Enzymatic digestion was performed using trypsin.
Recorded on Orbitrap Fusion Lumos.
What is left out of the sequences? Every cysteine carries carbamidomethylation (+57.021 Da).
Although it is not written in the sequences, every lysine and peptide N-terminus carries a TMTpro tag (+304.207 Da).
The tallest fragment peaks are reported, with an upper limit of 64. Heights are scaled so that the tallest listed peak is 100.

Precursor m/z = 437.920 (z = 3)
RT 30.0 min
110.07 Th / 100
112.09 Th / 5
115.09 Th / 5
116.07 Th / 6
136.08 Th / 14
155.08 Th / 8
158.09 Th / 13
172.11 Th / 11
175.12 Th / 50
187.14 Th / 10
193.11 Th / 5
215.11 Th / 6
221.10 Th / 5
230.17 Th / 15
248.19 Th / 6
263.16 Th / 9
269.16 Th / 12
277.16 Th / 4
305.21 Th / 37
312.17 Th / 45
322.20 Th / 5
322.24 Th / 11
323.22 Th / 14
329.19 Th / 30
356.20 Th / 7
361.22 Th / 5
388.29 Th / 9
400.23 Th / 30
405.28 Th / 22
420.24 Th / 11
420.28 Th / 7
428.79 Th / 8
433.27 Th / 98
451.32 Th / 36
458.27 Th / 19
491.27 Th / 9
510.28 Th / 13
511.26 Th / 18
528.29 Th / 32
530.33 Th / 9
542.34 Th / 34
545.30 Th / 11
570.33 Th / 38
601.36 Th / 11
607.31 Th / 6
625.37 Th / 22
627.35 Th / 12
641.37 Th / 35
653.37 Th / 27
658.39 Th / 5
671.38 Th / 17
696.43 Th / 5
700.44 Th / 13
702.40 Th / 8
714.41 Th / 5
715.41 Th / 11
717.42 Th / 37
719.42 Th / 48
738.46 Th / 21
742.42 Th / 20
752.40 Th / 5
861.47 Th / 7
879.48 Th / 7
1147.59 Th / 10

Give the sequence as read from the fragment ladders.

The precursor sits at m/z 437.920 with charge 3+, so the neutral mass is 1310.738 Da.

y ions: C-terminus first, starting mass water plus a proton (19.018):
y1 175.12: +156.10 = R
y3 329.19: +154.07 = maybe G + P; order not shown
y4 400.23: +71.04 = A
y5 528.29: +128.06 = Q
y6 641.37: +113.08 = L/I
y7 742.42: +101.05 = T
y8 879.48: +137.06 = H
Mass difference, last y ion to MH+: 432.27 = Q with the terminal +304.21

Starting from a proton (1.007), the b series reads from the N-terminus:
b1 433.27: +432.26 = Q with the terminal +304.21
b2 570.33: +137.06 = H
b3 671.38: +101.05 = T

Reading, N- to C-terminus: QHTLQA{154.07}R (unresolved stretches are given as masses). I and L are not distinguished.

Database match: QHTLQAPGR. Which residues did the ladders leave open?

- PG: calculated 154.074, observed 154.07
Its calculated mass is 1310.738 Da, and the precursor gives 1310.738.

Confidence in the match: 99%
Peaks accounted for: Imm-H at 110.07 | b1 at 433.27 | y1 at 175.12 | y3-NH3 at 312.17 | b2 at 570.33 | intact tag at 305.21 | y6 at 641.37 | a2 at 542.34 | y5 at 528.29 | y3 at 329.19 | y4 at 400.23 | b3-H2O at 653.37 | a1 at 405.28 | y7 at 742.42 | y5-NH3 at 511.26 | b3 at 671.38 | y1-NH3 at 158.09 | int(PG) at 155.08 | y8-H2O at 861.47 | y8 at 879.48 | y2-NH3 at 215.11 | Imm-R-NH3 at 112.09 | b2-NH3²⁺ at 277.16